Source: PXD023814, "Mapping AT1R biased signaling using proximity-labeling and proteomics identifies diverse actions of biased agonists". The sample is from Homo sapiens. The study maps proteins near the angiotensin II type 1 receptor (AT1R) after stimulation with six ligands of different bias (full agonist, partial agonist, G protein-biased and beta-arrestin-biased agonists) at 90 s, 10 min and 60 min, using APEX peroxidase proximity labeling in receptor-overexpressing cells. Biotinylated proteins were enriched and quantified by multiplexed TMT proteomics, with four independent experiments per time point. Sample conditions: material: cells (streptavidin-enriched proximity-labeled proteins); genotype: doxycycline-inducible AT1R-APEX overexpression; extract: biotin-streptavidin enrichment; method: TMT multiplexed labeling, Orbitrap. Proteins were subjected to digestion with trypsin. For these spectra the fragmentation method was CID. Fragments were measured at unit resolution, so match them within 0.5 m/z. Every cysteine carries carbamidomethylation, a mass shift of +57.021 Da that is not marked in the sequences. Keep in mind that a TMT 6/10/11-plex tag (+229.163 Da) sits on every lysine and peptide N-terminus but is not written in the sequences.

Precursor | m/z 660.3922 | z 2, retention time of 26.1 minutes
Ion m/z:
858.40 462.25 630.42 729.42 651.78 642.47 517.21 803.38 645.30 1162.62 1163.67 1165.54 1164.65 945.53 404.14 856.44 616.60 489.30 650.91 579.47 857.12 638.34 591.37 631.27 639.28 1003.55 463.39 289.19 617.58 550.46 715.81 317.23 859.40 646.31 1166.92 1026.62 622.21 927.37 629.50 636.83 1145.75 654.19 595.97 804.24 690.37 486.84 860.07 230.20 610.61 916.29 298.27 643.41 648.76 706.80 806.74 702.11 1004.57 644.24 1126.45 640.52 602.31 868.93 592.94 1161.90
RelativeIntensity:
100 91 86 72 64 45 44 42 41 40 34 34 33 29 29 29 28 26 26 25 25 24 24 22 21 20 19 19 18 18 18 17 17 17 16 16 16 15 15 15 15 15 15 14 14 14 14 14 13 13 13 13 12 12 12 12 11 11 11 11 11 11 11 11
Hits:
#1 SSILVESVTR | near certain
Modifications: only the fixed ones; Precursor error: +3.0 ppm; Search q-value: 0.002; Species: Homo sapiens; Termini: one end was not made by the enzyme; Residues the ladder does not order: V8-T9
Annotated peaks: 462.25 y4 | 591.37 y5 | 690.37 y6 | 803.38 y7 | 1003.55 y9 | 317.23 b1 | 404.14 b2 | 517.21 b3 | 630.42 b4 | 729.42 b5 | 858.40 b6 | 945.53 b7 | 1145.75 b9 | 1026.62 b8-H2O | 289.19 a1 | 489.30 a3 | 602.31 a4 | 463.39 y4 isotope | 631.27 b4 isotope | 804.24 y7 isotope | 859.40 b6 isotope | 1004.57 y9 isotope